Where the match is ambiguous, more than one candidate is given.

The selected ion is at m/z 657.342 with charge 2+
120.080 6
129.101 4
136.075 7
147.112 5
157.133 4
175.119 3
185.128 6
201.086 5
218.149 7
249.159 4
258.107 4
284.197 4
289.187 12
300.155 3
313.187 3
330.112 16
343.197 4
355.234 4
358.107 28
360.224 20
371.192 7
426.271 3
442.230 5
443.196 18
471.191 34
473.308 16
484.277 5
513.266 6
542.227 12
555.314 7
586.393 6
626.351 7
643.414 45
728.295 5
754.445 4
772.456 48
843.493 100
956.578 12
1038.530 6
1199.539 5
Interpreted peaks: 129.101 (y1-H2O), 147.112 (y1), 157.133 (int IA-CO), 185.128 (int IA), 201.086 (int AE), 218.149 (y2), 258.107 (int AEG), 284.197 (int VIA), 289.187 (y3), 300.155 (int EGI), 330.112 (a3), 343.197 (y4-NH3), 355.234 (int GIIA), 358.107 (b3), 360.224 (y4), 371.192 (int IAEG), 443.196 (a4), 471.191 (b4), 473.308 (y5), 542.227 (b5), 586.393 (y6), 643.414 (y7), 728.295 (b7), 754.445 (y8-H2O), 772.456 (y8), 843.493 (y9), 956.578 (y10)
Ranked matches: {"C(+39.99)DVIAEGIIAAAK": "70%"}

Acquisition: Enzyme used for proteolysis: trypsin. Recorded on Orbitrap Fusion Lumos.